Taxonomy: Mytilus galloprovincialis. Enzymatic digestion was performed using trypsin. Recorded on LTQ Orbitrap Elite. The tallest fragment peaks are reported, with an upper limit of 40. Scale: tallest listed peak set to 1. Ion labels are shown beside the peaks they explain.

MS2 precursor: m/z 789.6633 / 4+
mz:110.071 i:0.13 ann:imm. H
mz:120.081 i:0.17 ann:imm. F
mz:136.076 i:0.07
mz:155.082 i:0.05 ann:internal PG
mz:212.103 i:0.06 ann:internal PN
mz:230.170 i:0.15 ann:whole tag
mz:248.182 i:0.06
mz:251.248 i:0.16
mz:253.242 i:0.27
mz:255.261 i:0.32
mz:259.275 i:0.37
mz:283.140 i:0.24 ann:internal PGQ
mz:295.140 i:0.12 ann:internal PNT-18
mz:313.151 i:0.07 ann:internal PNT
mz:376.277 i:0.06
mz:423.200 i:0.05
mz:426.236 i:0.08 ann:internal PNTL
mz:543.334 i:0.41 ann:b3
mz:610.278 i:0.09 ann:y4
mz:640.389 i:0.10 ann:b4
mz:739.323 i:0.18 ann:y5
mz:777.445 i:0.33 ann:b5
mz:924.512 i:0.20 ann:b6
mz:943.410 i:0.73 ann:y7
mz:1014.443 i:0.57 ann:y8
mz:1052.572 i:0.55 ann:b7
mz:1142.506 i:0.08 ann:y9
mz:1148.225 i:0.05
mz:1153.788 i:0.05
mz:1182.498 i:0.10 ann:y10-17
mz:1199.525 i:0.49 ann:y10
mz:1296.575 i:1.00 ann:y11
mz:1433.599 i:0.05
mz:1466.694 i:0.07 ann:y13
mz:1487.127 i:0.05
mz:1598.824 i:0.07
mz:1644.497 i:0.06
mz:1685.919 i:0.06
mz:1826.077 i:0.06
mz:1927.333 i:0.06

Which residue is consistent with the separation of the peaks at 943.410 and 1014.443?
Observed difference: 71.033. Matching residue: alanine (A). Residue mass: 71.037.

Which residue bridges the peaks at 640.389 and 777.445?
Here the gap is 137.056, a match for histidine (H) with its residue mass of 137.059.

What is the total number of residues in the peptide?
Length: 26 residues.

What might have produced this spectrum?
[TMT6plex]-AIEPHFQPNTLIVGLPGQAGFEFQC[Carbamidomethyl]R (0.99)

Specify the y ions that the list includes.
y4, y5, y7, y8, y9, y10, y11 and y13.

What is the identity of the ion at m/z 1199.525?
The peak at m/z 1199.525 belongs to y10, i.e. the last 10 residues (GQAGFEFQCR), charge 1+.